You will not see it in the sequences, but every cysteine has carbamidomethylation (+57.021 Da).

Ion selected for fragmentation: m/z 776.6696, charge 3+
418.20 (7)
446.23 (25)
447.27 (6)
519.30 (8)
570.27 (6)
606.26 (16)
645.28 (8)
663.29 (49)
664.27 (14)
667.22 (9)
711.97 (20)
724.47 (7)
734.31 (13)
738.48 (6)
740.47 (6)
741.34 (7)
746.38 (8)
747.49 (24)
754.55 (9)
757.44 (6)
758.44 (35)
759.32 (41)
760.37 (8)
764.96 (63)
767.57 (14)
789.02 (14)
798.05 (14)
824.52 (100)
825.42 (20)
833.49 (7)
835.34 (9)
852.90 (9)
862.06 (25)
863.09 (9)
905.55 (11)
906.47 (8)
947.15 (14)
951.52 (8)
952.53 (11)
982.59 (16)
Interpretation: GGGGGSSSGSSN[Deamidated]GATASAAATAGSTADGR
Reliability: 0.75
Competing matches: something unlisted (prob. 0.25)
Ions assigned: y4+ = 418.20; y5+ = 519.30; y6+ = 606.26; y7-H2O+ or y15-H2O++ = 645.28; y7+ = 663.29; y7+ iso1 = 664.27; b18-H2O++ = 667.22; b19++ = 711.97; y8+ = 734.31; b20-H2O++ = 738.48; b20++ = 747.49; b21-H2O++ = 789.02; b21++ = 798.05; b22-H2O++ = 824.52; b22++ = 833.49; y9+ = 835.34; b23-H2O++ = 852.90; b23++ = 862.06; b24++ = 905.55; b25-H2O++ = 947.15; b26-H2O++ = 982.59

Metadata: Origin (species): Chlamydomonas reinhardtii. Proteins were digested with trypsin. Fragmentation method: CID. Fragments were measured at unit resolution, so match them within 0.5 m/z.